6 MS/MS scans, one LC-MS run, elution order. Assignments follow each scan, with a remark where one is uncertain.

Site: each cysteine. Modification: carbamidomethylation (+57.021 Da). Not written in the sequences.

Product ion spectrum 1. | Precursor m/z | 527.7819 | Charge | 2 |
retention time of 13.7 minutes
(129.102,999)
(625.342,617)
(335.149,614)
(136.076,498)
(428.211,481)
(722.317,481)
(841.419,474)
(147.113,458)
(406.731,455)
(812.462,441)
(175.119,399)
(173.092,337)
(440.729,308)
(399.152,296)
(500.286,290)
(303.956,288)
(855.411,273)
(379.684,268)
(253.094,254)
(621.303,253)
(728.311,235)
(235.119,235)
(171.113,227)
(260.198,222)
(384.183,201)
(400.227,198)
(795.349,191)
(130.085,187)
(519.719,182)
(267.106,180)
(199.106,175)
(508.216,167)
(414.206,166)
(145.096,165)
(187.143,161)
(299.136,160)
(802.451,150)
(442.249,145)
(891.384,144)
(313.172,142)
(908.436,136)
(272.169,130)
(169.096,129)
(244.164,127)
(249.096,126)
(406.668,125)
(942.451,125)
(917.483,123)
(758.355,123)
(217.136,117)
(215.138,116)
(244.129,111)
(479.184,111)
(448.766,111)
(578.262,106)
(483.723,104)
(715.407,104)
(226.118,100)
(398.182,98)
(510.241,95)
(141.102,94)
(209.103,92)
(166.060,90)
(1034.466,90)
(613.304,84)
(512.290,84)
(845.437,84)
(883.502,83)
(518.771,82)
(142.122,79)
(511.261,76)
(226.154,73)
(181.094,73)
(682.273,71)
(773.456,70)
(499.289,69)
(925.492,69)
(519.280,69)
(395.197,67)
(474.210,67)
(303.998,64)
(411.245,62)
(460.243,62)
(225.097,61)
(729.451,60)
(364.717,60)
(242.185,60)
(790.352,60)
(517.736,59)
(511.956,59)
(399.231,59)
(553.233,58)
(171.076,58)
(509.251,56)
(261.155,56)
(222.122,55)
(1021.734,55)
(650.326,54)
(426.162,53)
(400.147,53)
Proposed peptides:
1. HDGKDEIIK: high
Modifications: none; Intensity explained: 19%; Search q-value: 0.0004; Residues whose order the peaks leave open: G3-D5
Peaks accounted for: 129.102 (y1-H2O); 130.085 (y1-NH3); 147.113 (y1); 225.097 (a2); 242.185 (y2-H2O); 253.094 (b2); 260.198 (y2); 364.717 (y6-NH3(2+)); 398.182 (b7(2+)); 518.771 (prec-H2O(2+)); 553.233 (b5); 682.273 (b6); 795.349 (b7); 802.451 (y7); 908.436 (b8); 917.483 (y8)

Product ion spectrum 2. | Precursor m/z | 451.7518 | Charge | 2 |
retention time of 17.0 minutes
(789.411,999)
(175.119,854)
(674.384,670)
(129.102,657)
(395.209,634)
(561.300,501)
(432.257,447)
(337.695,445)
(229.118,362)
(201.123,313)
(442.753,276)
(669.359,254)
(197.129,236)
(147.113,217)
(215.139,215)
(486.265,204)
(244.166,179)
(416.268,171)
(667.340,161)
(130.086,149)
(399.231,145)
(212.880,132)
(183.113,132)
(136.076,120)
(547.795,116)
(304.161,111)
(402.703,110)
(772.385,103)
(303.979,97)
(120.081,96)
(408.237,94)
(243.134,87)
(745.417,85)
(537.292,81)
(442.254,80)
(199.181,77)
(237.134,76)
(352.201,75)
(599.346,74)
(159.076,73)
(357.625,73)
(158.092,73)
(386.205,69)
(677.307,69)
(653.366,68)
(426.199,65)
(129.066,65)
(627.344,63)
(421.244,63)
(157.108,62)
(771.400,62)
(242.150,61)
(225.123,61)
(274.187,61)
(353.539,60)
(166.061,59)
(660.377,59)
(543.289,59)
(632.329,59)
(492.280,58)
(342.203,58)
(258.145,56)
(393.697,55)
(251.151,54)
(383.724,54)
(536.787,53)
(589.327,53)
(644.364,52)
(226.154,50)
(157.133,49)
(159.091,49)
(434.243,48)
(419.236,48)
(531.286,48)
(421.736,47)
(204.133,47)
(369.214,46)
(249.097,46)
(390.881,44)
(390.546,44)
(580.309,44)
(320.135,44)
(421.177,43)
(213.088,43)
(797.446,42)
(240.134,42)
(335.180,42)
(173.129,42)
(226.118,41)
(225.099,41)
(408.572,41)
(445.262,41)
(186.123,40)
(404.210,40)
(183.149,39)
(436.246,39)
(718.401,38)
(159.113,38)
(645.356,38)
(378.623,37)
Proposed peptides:
1. IDLEKER: moderate
2. LDLEERK: very low
Another sequence also explains some of the peaks.
Peaks accounted for (top candidate): 157.108 (y1-H2O); 158.092 (y1-NH3); 175.119 (y1); 201.123 (a2); 215.139 (int(LE-CO)); 225.123 (int(LE-H2O)); 229.118 (b2); 240.134 (int(EK-H2O)); 243.134 (int(LE)); 258.145 (int(EK)); 304.161 (y2); 337.695 (y5(2+)); 342.203 (b3); 386.205 (y6-H2O(2+)); 395.209 (y6(2+)); 432.257 (y3); 543.289 (y4-H2O); 561.300 (y4); 599.346 (b5); 674.384 (y5); 771.400 (y6-H2O); 772.385 (y6-NH3); 789.411 (y6)

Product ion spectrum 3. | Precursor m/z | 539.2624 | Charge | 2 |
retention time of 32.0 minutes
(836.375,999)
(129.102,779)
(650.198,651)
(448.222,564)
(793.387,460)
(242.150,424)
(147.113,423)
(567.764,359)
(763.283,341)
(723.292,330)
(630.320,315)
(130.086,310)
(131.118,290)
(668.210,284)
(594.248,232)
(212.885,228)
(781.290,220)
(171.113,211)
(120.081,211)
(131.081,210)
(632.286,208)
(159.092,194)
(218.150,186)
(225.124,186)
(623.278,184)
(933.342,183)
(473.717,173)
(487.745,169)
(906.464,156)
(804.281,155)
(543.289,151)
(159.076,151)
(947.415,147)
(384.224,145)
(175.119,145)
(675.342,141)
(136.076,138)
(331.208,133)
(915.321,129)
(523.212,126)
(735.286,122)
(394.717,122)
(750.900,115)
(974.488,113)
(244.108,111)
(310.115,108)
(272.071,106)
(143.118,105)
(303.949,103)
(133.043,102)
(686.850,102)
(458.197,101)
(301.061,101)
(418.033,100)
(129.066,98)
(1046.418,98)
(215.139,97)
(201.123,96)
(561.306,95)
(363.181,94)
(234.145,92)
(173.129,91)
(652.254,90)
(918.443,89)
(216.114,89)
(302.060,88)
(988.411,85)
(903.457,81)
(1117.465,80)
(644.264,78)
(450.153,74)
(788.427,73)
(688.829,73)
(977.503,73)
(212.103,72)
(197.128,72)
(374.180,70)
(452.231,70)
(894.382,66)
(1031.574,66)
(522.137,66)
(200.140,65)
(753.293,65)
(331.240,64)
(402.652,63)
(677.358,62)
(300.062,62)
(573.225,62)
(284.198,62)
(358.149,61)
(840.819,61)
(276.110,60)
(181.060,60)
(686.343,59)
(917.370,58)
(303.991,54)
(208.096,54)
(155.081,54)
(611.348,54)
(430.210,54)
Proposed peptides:
1. LQLEACGMR: very high
Modifications: only the fixed ones; Intensity explained: 19%; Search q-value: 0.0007; Residues whose order the peaks leave open: L1-Q2, G7-M8
Peaks accounted for: 133.043 (immonium C(cam)); 175.119 (y1); 225.124 (b2-NH3); 242.150 (b2); 363.181 (y3); 473.717 (y8-H2O(2+)); 523.212 (y4); 594.248 (y5); 723.292 (y6); 836.375 (y7); 947.415 (y8-NH3)
Probable co-eluting peptide: VAIYSPDGVR (2+, m/z 538.79): 171.113 (b2); 284.198 (b3); 331.208 (y3); 543.289 (y5); 630.320 (y6); 793.387 (y7); 906.464 (y8); 977.503 (y9)

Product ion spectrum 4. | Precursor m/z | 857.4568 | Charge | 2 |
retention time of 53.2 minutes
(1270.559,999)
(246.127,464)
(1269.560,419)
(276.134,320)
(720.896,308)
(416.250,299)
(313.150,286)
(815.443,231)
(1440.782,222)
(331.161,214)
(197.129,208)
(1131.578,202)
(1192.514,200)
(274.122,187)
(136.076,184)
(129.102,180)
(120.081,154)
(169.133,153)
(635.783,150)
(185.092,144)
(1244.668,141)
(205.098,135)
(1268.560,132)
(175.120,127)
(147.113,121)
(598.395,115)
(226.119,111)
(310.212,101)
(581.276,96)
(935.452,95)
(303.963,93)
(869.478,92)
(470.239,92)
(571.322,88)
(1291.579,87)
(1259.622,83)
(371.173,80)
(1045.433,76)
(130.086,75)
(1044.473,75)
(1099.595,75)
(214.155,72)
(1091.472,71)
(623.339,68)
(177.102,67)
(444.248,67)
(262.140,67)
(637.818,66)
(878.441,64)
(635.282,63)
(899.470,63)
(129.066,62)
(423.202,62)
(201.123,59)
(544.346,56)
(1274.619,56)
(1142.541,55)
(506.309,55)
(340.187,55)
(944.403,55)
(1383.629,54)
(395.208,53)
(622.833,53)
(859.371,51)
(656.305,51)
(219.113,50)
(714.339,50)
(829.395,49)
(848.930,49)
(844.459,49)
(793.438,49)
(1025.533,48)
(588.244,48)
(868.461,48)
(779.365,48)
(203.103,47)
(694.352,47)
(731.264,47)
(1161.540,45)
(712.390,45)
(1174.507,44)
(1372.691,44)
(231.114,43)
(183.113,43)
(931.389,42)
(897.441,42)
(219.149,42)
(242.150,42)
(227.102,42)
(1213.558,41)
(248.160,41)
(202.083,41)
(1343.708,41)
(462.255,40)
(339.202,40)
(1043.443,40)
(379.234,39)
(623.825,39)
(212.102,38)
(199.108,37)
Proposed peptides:
1. KNVLCGNIPPDLFAR: high
Modifications: only the fixed ones; Intensity explained: 10%; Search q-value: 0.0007; Residues whose order the peaks leave open: K1-V3, G6-I8, P9-D11, L12-A14
Peaks accounted for: 120.081 (immonium F); 175.120 (y1); 226.119 (b2-NH3); 506.309 (y4); 815.443 (y7); 848.930 (prec-NH3(2+)); 899.470 (b8); 1025.533 (y9-NH3); 1099.595 (y10); 1259.622 (y11); 1372.691 (y12)
Probable co-eluting peptide: TTQIPQWCVEYMR (2+, m/z 856.40): 203.103 (b2); 331.161 (b3); 444.248 (b4); 1043.443 (y7); 1268.560 (y9)

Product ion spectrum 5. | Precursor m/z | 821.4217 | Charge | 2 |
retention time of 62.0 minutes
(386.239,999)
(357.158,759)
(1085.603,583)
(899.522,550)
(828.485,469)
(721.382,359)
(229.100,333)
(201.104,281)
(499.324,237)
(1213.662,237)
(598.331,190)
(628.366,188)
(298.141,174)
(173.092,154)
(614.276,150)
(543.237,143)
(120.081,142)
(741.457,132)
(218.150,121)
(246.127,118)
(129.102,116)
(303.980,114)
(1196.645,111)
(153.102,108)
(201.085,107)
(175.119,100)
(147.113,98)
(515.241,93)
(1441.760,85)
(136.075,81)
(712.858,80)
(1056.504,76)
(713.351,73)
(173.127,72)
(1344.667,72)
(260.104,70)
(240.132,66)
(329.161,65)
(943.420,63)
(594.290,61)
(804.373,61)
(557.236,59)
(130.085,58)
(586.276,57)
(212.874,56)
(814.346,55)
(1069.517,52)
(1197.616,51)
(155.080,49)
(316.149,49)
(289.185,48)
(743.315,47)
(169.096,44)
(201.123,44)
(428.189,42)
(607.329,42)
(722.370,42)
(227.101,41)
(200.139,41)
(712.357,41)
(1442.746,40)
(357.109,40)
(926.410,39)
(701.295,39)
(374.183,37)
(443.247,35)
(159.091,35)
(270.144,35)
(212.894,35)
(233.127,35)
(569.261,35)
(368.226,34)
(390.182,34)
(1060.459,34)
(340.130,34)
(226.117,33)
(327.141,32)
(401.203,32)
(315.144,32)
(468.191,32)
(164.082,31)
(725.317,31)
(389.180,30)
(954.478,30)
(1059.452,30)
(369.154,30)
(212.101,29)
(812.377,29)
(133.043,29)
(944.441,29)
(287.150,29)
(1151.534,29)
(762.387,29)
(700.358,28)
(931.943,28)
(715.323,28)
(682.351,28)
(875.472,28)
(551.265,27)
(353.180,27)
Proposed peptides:
1. AEPMQWASLELPAAK: very high
Modifications: none; Intensity explained: 73%; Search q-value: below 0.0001; Residues whose order the peaks leave open: A1-E2
Peaks accounted for: 129.102 (y1-H2O); 130.085 (y1-NH3); 147.113 (y1); 159.091 (immonium W); 169.096 (int(PA)); 173.092 (a2); 200.139 (y2-H2O); 201.085 (b2); 201.104 (int(PM-CO)); 201.123 (y2-NH3); 218.150 (y2); 227.101 (int(EP)); 229.100 (int(PM)); 240.132 (int(PAA)); 270.144 (a3); 287.150 (int(QW-CO)); 289.185 (y3); 298.141 (b3); 315.144 (int(QW)); 357.158 (int(PMQ)); 368.226 (y4-H2O); 386.239 (y4); 401.203 (int(ASLE)); 443.247 (int(SLEL)); 499.324 (y5); 543.237 (int(PMQW)); 557.236 (b5); 598.331 (y11-H2O(2+)); 607.329 (y11(2+)); 614.276 (int(PMQWA)); 628.366 (y6); 712.858 (y13-NH3(2+)); 715.323 (a6); 721.382 (y13(2+)); 725.317 (b6-H2O); 741.457 (y7); 743.315 (b6); 814.346 (b7); 828.485 (y8); 899.522 (y9); 1085.603 (y10); 1196.645 (y11-NH3); 1213.662 (y11); 1441.760 (y13)

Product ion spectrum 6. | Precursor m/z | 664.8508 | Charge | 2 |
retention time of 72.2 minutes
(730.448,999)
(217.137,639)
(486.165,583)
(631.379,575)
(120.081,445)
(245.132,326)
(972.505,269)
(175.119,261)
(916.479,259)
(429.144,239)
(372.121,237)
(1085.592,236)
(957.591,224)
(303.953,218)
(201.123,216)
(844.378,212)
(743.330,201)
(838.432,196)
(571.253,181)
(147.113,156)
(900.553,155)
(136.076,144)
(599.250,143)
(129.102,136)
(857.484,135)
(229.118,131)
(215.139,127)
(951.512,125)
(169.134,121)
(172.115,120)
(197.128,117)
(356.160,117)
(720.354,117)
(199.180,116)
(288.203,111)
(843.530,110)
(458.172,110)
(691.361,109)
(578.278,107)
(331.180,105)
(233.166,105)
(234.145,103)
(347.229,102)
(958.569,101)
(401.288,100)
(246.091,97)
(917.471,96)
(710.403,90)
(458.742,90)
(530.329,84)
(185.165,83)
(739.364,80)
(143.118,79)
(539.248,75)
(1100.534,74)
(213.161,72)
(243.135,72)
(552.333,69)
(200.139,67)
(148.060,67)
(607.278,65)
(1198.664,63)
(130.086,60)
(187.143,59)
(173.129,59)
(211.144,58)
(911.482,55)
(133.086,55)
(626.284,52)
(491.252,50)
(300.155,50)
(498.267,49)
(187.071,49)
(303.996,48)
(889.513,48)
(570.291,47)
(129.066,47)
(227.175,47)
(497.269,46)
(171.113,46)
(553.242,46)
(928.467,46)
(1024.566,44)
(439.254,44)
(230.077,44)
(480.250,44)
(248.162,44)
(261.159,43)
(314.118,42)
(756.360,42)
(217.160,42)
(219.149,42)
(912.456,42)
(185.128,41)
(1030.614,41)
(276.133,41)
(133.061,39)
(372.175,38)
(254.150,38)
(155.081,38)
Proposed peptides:
1. (-17.03)-QEMGGIVTELIR: very high
Modifications: cyclisation to pyroglutamate on the N-terminus; Intensity explained: 31%; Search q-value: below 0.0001; Residues whose order the peaks leave open: Q1-M3
Peaks accounted for: 175.119 (y1); 246.091 (int(MGG)); 288.203 (y2); 372.121 (b3); 401.288 (y3); 429.144 (b4); 458.172 (a5); 486.165 (b5); 530.329 (y4); 571.253 (a6); 599.250 (b6); 631.379 (y5); 730.448 (y6); 843.530 (y7); 900.553 (y8)

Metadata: Source organism: Homo sapiens. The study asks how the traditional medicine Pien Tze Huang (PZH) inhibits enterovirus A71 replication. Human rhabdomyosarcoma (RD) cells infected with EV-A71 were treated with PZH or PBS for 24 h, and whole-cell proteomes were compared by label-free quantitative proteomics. The sample: run type: blank. For digestion, trypsin was used. Run on Q Exactive HF, fragmented with HCD.